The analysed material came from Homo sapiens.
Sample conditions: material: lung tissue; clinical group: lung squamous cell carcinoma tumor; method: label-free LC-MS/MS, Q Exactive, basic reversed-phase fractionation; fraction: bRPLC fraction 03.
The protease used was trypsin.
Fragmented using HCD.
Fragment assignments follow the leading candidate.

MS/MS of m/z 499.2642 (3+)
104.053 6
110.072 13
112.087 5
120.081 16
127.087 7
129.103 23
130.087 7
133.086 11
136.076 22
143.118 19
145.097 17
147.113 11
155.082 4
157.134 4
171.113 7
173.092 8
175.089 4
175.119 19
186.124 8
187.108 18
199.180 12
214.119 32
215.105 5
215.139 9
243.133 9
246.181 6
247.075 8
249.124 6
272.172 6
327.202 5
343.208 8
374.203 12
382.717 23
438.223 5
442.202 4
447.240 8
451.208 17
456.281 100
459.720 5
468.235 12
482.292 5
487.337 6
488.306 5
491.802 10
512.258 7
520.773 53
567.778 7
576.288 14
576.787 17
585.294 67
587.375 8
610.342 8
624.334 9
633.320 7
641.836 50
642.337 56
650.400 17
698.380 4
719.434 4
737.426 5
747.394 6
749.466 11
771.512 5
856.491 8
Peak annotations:
m/z 110.072: immonium H
m/z 112.087: immonium R-NH3
m/z 120.081: immonium F
m/z 175.119: y(1)+
m/z 186.124: a(2)+
m/z 214.119: b(2)+
m/z 215.139: int(LE-CO)
m/z 243.133: int(LE)
m/z 272.172: y(2)+
m/z 327.202: b(3)+
m/z 343.208: y(3)+
m/z 374.203: y(6)-NH3++
m/z 382.717: y(6)++
m/z 447.240: y(7)++
m/z 512.258: y(8)-NH3++
m/z 520.773: y(8)++
m/z 576.288: y(9)-H2O++
m/z 576.787: y(9)-H2O++ isotope
m/z 585.294: y(9)++
m/z 610.342: y(5)-NH3+
m/z 633.320: y(10)-NH3++
m/z 641.836: y(10)++
m/z 642.337: y(10)++ isotope
m/z 698.380: y(11)++
m/z 747.394: y(6)-NH3+
Candidates:
1. [Carbamyl]-GLLEFEHQRAPR: 99%
Modified residues: carbamylation on the N-terminus
Calculated monoisotopic mass: 1494.7692 Da
Share of listed intensity explained: 51%
Protein match: Neutral alpha-glucosidase AB (GANAB, Q14697)
Location: 174-185
Measured neutral mass: 1494.771 Da
Residues whose order the peaks leave open: H7-R9